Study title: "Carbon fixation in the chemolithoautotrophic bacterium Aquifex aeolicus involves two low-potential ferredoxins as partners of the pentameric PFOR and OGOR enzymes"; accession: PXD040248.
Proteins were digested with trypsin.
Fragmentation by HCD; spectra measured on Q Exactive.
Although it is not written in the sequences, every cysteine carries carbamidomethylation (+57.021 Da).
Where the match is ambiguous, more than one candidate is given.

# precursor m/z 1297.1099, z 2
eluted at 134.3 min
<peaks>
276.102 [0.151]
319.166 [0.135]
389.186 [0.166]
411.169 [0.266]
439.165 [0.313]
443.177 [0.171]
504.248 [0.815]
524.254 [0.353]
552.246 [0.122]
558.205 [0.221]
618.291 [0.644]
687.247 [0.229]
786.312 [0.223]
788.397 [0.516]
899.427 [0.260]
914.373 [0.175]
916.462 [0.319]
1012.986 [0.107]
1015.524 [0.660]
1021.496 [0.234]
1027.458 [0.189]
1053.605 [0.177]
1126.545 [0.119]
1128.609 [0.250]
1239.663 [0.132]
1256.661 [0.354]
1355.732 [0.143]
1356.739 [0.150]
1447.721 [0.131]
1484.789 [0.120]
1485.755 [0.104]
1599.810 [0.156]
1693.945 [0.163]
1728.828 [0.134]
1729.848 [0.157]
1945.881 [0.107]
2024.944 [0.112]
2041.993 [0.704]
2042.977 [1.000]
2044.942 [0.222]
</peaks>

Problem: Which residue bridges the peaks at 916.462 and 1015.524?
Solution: The spacing of 99.062 matches valine (V), whose residue mass is 99.068.

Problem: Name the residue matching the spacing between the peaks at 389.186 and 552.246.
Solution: Subtraction gives 163.060, which matches the residue mass of tyrosine (Y) (163.063).

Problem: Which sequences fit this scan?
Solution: {"ISMGYPSEEDEVQIVQGINPMEK": "very high"}

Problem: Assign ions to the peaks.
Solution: internal SMG 276.102; b4 389.186; internal SMGY 439.165; internal PSEE 443.177; y4 504.248; a5 524.254; b5 552.246; internal PSEED 558.205; y5 618.291; internal PSEEDE 687.247; y7 788.397; y8-17 899.427; y8 916.462; y18-17^2 1012.986; y9 1015.524; y18^2 1021.496; y10 1128.609; y11-17 1239.663; y11 1256.661; y12 1355.732; y12+i 1356.739; y13 1484.789; y14 1599.810; y15 1728.828; y18-17 2024.944; y18 2041.993